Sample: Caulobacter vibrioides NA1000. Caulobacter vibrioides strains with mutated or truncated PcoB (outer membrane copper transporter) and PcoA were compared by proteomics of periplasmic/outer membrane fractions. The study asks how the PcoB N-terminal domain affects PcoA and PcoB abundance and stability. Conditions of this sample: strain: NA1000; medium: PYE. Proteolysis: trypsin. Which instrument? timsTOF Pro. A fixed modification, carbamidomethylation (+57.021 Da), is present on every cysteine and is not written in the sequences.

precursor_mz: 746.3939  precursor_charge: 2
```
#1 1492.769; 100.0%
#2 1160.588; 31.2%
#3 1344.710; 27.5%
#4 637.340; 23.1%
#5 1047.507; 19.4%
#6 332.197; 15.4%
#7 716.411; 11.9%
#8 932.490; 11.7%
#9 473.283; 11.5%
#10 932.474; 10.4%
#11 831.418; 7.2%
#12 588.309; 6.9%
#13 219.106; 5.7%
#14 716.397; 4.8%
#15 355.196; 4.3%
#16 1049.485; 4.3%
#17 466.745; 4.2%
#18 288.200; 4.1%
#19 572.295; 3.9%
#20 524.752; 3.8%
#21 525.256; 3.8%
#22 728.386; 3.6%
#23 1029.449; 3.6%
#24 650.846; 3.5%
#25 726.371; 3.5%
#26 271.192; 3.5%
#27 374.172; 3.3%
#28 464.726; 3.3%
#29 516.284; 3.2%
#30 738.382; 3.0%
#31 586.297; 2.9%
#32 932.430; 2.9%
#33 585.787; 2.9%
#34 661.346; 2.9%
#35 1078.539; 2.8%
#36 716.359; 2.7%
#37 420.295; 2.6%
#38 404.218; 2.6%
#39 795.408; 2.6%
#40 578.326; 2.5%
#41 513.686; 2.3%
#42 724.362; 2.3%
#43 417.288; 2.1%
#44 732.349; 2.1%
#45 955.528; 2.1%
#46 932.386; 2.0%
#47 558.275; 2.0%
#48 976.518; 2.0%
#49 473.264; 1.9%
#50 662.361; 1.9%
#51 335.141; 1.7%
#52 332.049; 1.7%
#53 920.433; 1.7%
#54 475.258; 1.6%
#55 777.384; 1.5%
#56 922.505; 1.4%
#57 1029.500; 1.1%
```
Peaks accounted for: 288.20 y(2); 473.28 y(4); 588.31 y(5); 716.41 y(6); 932.47 y(8); 466.75 y(8)^2+; 1047.51 y(9); 1160.59 y(10); 637.34 y(11)^2+; 1344.71 y(12); 332.20 b(3); 661.35 b(6); 1029.50 y(9)-H2O
Suggested sequence: FALLDTDKDGQLR (0.99)
Mods: none
Error: +0.2 ppm
Share of listed intensity explained: 42%
Bond coverage: 10 of 12
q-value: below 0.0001
From protein: EF-hand domain protein (CCNA_01238, A0A0H3C8Y9)
Protein's organism: Caulobacter vibrioides
Order not fixed by the main ion series: G10-Q11, L12-R13